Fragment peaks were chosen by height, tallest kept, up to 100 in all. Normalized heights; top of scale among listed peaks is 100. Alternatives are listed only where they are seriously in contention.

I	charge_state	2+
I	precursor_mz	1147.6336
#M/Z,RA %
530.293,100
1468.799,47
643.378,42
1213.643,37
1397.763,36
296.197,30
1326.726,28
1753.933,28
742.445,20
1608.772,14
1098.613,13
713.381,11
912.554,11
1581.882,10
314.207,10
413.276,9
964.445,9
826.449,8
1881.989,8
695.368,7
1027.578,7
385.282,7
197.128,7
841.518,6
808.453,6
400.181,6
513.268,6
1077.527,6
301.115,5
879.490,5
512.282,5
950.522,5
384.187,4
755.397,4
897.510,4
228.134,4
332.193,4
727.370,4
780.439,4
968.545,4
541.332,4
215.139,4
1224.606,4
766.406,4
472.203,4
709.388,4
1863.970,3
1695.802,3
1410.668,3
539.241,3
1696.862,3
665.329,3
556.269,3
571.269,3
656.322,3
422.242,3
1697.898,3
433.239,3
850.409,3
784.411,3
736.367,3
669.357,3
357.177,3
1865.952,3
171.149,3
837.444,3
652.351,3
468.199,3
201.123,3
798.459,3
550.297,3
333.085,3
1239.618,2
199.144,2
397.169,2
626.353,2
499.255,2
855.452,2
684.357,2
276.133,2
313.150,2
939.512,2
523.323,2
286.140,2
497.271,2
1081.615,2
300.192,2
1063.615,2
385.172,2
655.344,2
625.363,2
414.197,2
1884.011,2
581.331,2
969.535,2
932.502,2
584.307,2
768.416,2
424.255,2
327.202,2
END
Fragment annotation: 530.293: y5+, 1468.799: y15+, 643.378: y6+, 1213.643: y12+, 1397.763: y14+, 296.197: b3-H2O+, 1326.726: y13+, 1753.933: y18+, 742.445: y7+, 1098.613: y11+, 713.381: b7+, 912.554: y9+, 1581.882: y16+, 314.207: b3+, 413.276: b4+, 1881.989: y19+, 695.368: b7-H2O+, 1027.578: y10+, 385.282: a4+, 197.128: b2-H2O+, 841.518: y8+, 808.453: b8-H2O+, 400.181: internal VQGD, 513.268: y5-NH3+, 301.115: internal QGD, 879.490: b9-H2O+, 512.282: y5-H2O+, 950.522: b10-H2O+, 384.187: internal PTNA, 897.510: b9+, 228.134: internal VQ, 332.193: y3+, 968.545: b10+, 541.332: b5+, 215.139: b2+, 1863.970: y19-H2O+, 433.239: y4+, 357.177: internal GDIA, 171.149: internal VV-CO, 201.123: y2-NH3+, 199.144: internal VV, 626.353: y6-NH3+, 313.150: internal PTN, 523.323: b5-H2O+, 286.140: internal GDI, 300.192: internal TVV, 1063.615: b11-H2O+, 625.363: y6-H2O+, 414.197: internal QGDI, 581.331: b6-NH3+, 932.502: y19-H2O++, 327.202: internal VVQ
Best hit: LTVVQGDIAAIDADAVVLPTNAK
Posterior probability: 0.99
PTMs: none
Precursor mass error: -0.1 ppm
Intensity explained: 78%
Bonds covered: 18 of 22
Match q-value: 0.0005
Species: Nematostella vectensis
Precursor neutral mass: 2293.253 Da

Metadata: Sample source (organism): Nematostella vectensis. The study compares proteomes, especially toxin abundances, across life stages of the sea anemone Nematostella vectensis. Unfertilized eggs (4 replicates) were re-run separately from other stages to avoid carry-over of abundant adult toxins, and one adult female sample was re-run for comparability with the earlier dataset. enzyme=trypsin. Mass spectrometer: Q Exactive. The peak lists were processed by MaxQuant, which moves fragments of known charge to their 1+ m/z.